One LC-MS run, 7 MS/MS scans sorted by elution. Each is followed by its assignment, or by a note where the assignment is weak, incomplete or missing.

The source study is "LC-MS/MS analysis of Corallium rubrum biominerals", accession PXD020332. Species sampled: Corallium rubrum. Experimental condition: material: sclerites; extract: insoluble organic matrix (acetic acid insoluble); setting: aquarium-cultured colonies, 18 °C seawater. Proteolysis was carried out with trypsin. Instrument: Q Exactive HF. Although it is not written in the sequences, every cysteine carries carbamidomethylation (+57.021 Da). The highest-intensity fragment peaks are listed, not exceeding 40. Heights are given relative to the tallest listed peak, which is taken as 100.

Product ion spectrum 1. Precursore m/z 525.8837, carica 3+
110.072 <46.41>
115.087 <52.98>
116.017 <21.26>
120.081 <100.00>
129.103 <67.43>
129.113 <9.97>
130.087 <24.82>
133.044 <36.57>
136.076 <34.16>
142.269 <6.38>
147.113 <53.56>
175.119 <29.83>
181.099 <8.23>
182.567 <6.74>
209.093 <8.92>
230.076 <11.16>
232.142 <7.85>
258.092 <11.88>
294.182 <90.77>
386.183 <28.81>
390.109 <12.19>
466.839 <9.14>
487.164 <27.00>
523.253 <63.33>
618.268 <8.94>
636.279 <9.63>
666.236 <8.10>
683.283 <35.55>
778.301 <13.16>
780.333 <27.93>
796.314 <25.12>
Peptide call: FTHYSCPCGGDFK (prob. 99%)
Molecular formula: C69H94N18O21S2; Precursor mass error: +0.7 ppm; Bonds covered: 7 of 12
Fragment matches:
110.072 <46.41> "imm. H"
115.087 <52.98> "?"
116.017 <21.26> "?"
120.081 <100.00> "imm. F"
129.103 <67.43> "y1-18"
129.113 <9.97> "?"
130.087 <24.82> "y1-17"
133.044 <36.57> "imm. C(cam)"
136.076 <34.16> "imm. Y"
142.269 <6.38> "?"
147.113 <53.56> "y1"
175.119 <29.83> "?"
181.099 <8.23> "?"
182.567 <6.74> "?"
209.093 <8.92> "?"
230.076 <11.16> "int GGD"
232.142 <7.85> "?"
258.092 <11.88> "int CP"
294.182 <90.77> "y2"
386.183 <28.81> "b3"
390.109 <12.19> "int CGGD"
466.839 <9.14> "?"
487.164 <27.00> "int PCGGD"
523.253 <63.33> "y5"
618.268 <8.94> "b5-18"
636.279 <9.63> "b5"
666.236 <8.10> "?"
683.283 <35.55> "y6"
778.301 <13.16> "b6-18"
780.333 <27.93> "y7"
796.314 <25.12> "b6"

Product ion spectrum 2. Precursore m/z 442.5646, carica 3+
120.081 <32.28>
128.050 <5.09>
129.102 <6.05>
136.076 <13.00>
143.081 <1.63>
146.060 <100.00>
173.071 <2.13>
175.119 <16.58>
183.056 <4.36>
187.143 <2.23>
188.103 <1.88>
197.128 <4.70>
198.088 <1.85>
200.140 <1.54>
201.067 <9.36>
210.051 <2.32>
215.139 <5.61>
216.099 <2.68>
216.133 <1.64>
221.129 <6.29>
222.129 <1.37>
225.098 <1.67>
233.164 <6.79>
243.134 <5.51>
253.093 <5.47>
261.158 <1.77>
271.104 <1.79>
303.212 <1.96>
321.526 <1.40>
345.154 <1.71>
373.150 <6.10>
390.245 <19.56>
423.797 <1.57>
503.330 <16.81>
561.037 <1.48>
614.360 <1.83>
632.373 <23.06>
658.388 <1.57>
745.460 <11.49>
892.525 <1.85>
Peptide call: no reliable match

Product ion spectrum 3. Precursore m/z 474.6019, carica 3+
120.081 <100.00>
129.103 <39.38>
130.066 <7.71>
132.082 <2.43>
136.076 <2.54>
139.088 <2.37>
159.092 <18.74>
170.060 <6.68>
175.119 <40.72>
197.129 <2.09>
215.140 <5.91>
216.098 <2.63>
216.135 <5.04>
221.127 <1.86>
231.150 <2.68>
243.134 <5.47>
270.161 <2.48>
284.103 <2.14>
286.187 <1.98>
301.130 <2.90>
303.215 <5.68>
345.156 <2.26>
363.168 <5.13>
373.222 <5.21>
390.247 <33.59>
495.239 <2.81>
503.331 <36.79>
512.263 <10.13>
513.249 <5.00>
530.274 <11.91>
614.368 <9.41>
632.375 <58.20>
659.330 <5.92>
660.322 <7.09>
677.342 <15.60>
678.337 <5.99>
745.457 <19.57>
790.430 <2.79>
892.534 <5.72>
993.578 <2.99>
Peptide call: KWNTFIELSKR (prob. 99%)
Molecular formula: C66H104N18O17; Precursor mass error: +0.8 ppm; Bonds covered: 8 of 10
Fragment matches:
120.081 <100.00> "imm. F"
129.103 <39.38> "?"
130.066 <7.71> "?"
132.082 <2.43> "?"
136.076 <2.54> "?"
139.088 <2.37> "?"
159.092 <18.74> "imm. W"
170.060 <6.68> "?"
175.119 <40.72> "y1"
197.129 <2.09> "?"
215.140 <5.91> "int IE-28"
216.098 <2.63> "int NT"
216.135 <5.04> "int SK"
221.127 <1.86> "?"
231.150 <2.68> "?"
243.134 <5.47> "int IE"
270.161 <2.48> "?"
284.103 <2.14> "?"
286.187 <1.98> "y2-17"
301.130 <2.90> "int WN"
303.215 <5.68> "y2"
345.156 <2.26> "int NTF-18"
363.168 <5.13> "int NTF"
373.222 <5.21> "y3-17"
390.247 <33.59> "y3"
495.239 <2.81> "?"
503.331 <36.79> "y4"
512.263 <10.13> "b4-18"
513.249 <5.00> "b4-17"
530.274 <11.91> "b4"
614.368 <9.41> "y5-18"
632.375 <58.20> "y5"
659.330 <5.92> "b5-18"
660.322 <7.09> "b5-17"
677.342 <15.60> "b5"
678.337 <5.99> "?"
745.457 <19.57> "y6"
790.430 <2.79> "b6"
892.534 <5.72> "y7"
993.578 <2.99> "y8"

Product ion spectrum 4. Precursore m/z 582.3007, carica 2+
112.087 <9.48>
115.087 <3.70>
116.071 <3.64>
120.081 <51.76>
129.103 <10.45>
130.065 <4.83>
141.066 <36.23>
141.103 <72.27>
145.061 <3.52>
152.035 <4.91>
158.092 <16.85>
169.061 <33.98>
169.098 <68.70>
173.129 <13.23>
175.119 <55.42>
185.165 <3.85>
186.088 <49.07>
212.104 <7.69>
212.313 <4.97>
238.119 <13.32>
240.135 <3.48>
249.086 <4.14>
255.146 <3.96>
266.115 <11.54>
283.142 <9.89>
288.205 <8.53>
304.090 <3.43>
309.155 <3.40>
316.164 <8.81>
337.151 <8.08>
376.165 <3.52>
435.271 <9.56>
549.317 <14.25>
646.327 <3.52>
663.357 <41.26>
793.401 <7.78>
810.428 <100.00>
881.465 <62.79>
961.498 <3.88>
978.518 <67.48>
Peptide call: ANPAFNNFLR (prob. 99%)
Molecular formula: C53H78N16O14; Precursor mass error: -1.3 ppm; Bonds covered: 8 of 9
Fragment matches:
112.087 <9.48> "imm. R-17"
115.087 <3.70> "?"
116.071 <3.64> "?"
120.081 <51.76> "imm. F"
129.103 <10.45> "?"
130.065 <4.83> "?"
141.066 <36.23> "?"
141.103 <72.27> "int PA-28"
145.061 <3.52> "?"
152.035 <4.91> "?"
158.092 <16.85> "a2"
169.061 <33.98> "b2-17"
169.098 <68.70> "int PA"
173.129 <13.23> "?"
175.119 <55.42> "y1"
185.165 <3.85> "?"
186.088 <49.07> "b2"
212.104 <7.69> "int NP"
212.313 <4.97> "?"
238.119 <13.32> "?"
240.135 <3.48> "?"
249.086 <4.14> "?"
255.146 <3.96> "a3"
266.115 <11.54> "b3-17"
283.142 <9.89> "b3"
288.205 <8.53> "y2"
304.090 <3.43> "?"
309.155 <3.40> "?"
316.164 <8.81> "int PAF"
337.151 <8.08> "b4-17"
376.165 <3.52> "int FNN"
435.271 <9.56> "y3"
549.317 <14.25> "y4"
646.327 <3.52> "y5-17"
663.357 <41.26> "y5"
793.401 <7.78> "y6-17"
810.428 <100.00> "y6"
881.465 <62.79> "y7"
961.498 <3.88> "y8-17"
978.518 <67.48> "y8"

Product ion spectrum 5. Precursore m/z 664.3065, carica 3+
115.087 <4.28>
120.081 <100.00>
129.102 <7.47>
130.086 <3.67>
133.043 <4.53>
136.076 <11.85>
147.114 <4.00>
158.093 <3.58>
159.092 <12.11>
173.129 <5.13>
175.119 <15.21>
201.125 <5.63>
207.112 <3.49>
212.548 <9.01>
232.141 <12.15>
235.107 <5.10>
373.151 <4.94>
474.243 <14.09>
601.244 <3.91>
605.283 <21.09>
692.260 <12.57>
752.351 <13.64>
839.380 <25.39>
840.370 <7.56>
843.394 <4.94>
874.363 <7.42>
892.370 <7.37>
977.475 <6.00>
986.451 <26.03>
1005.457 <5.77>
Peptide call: RQCSCISIFSFMNQGR (prob. 99%)
Molecular formula: C82H131N27O25S3; Precursor mass error: +0.3 ppm; Bonds covered: 9 of 15
Fragment matches:
115.087 <4.28> "?"
120.081 <100.00> "imm. F"
129.102 <7.47> "?"
130.086 <3.67> "?"
133.043 <4.53> "imm. C(cam)"
136.076 <11.85> "?"
147.114 <4.00> "?"
158.093 <3.58> "y1-17"
159.092 <12.11> "?"
173.129 <5.13> "int IS-28"
175.119 <15.21> "y1"
201.125 <5.63> "int IS"
207.112 <3.49> "int FS-28"
212.548 <9.01> "?"
232.141 <12.15> "y2"
235.107 <5.10> "int FS"
373.151 <4.94> "?"
474.243 <14.09> "y4"
601.244 <3.91> "?"
605.283 <21.09> "y5"
692.260 <12.57> "b5"
752.351 <13.64> "y6"
839.380 <25.39> "y7"
840.370 <7.56> "?"
843.394 <4.94> "?"
874.363 <7.42> "b7-18"
892.370 <7.37> "b7"
977.475 <6.00> "?"
986.451 <26.03> "y8"
1005.457 <5.77> "b8"

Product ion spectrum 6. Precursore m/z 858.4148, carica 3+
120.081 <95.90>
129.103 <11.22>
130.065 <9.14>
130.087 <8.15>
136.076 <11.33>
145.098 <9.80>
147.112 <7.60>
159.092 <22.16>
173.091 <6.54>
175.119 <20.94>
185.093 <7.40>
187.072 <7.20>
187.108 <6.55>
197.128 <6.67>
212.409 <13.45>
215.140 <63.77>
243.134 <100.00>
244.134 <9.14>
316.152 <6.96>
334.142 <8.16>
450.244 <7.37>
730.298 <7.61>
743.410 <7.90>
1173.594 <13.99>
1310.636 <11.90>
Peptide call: none found

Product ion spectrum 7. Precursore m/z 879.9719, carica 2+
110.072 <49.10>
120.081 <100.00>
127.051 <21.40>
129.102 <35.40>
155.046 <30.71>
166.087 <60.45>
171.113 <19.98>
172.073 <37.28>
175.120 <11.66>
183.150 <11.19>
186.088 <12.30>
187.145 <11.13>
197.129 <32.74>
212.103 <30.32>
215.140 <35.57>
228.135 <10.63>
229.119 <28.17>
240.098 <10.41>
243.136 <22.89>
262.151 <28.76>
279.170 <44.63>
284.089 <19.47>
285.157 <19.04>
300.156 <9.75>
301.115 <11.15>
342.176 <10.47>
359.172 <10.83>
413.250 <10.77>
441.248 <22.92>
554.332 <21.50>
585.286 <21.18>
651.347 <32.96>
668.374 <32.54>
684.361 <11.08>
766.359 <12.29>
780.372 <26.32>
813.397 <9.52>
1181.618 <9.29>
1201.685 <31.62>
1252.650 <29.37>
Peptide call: unknown